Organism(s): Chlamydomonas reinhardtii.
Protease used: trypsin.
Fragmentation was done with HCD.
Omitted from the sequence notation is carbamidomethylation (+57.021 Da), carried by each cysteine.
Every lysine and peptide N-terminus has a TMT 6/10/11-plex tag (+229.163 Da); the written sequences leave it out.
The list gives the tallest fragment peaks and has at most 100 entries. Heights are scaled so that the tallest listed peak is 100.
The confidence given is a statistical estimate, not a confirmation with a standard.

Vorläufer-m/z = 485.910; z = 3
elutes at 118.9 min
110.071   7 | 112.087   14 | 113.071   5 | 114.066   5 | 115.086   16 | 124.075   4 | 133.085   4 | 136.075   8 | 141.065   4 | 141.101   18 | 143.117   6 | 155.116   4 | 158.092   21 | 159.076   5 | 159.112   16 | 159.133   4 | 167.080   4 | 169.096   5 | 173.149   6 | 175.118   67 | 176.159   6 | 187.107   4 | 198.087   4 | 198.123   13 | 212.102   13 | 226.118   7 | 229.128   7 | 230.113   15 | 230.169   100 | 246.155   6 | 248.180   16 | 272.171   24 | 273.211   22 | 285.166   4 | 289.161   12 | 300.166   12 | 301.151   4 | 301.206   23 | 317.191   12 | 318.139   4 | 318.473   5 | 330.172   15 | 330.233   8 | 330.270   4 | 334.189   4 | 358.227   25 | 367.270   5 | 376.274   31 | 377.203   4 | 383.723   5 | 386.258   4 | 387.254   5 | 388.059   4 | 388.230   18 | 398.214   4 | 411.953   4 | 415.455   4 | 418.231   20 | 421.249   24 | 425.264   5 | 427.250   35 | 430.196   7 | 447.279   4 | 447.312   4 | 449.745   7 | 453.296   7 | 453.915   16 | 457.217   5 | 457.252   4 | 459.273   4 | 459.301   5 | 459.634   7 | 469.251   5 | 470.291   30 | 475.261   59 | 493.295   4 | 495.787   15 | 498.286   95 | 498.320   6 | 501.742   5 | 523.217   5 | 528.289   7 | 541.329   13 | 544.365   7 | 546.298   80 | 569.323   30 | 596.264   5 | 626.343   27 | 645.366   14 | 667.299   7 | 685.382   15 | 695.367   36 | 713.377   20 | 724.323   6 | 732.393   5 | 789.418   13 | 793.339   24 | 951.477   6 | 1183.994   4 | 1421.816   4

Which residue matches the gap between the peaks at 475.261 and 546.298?
A gap of 71.037 fits alanine (A), residue mass 71.037.

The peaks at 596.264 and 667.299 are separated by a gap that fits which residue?
The two peaks differ by 71.035; this matches alanine (A), residue mass 71.037.

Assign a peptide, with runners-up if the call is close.
AGS(ph)AAGSVASAAAR
Probability: 0.99

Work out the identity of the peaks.
175.118 = y1; 246.155 = y2; 317.191 = y3; 388.230 = y4; 475.261 = y5; 546.298 = y6; 645.366 = y7; 732.393 = y8; 789.418 = y9; 301.206 = b1; 358.227 = b2; 596.264 = b4; 667.299 = b5; 724.323 = b6; 158.092 = y1-NH3; 229.128 = y2-NH3; 300.166 = y3-NH3; 457.252 = y5-H2O; 528.289 = y6-H2O; 427.250 = b3-H3PO4; 498.286 = b4-H3PO4; 569.323 = b5-H3PO4; 626.343 = b6-H3PO4; 713.377 = b7-H3PO4; 793.339 = b7-H2O; 273.211 = a1; 330.233 = a2; 141.065 = internal AS-H2O; 159.076 = internal AS; 159.112 = internal SV-CO; 169.096 = internal SV-H2O; 187.107 = internal SV; 212.102 = internal ASA-H2O; 230.113 = internal ASA; 301.151 = internal ASAA; 112.087 = R-NH3 immonium; 230.169 = whole tag

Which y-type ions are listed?
y1, y2, y3, y4, y5, y6, y7, y8 and y9.

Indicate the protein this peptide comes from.
TOG domain-containing protein (CHLRE_03g178700v5, A0A2K3DXK9), residues 1169 to 1182.

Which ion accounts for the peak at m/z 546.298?
m/z 546.298 corresponds to y6, i.e. the last 6 residues (ASAAAR), charge 1+.